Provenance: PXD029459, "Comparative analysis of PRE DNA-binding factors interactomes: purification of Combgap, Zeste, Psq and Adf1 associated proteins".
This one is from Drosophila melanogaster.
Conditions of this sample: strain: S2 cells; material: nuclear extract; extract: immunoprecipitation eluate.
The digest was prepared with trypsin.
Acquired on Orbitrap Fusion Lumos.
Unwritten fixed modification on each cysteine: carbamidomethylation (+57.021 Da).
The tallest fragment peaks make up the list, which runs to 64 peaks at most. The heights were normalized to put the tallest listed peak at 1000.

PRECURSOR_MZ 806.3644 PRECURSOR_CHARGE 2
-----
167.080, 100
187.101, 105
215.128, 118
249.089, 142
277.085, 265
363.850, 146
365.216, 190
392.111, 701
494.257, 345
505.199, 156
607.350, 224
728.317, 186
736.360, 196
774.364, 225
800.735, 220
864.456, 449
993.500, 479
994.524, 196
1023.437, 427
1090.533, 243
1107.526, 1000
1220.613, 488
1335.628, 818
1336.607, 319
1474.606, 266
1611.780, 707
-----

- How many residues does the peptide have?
  It has 13 residues.

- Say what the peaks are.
  m/z 365.216: y3
m/z 494.257: y4
m/z 607.350: y5
m/z 864.456: y7
m/z 993.500: y8
m/z 1107.526: y9
m/z 1220.613: y10
m/z 1335.628: y11
m/z 277.085: b2
m/z 392.111: b3
m/z 505.199: b4
m/z 249.089: a2
m/z 774.364: parent-CH4SO 2+

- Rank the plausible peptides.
  M[+15.9949]EDLNEQEIEAFK (secure)

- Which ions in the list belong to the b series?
  b2, b3 and b4.

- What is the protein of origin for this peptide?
  Nucleoporin NUP42 (Dmel\CG18787, Q9I7N2), residues 367 to 379; number of other genes with the same peptide: 1.

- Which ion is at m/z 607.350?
  Assignment for m/z 607.350: y5, i.e. the last 5 residues (IEAFK), charge 1+.

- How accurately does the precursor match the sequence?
  That is an error of +0.5 ppm, since the calculated m/z is 806.3640.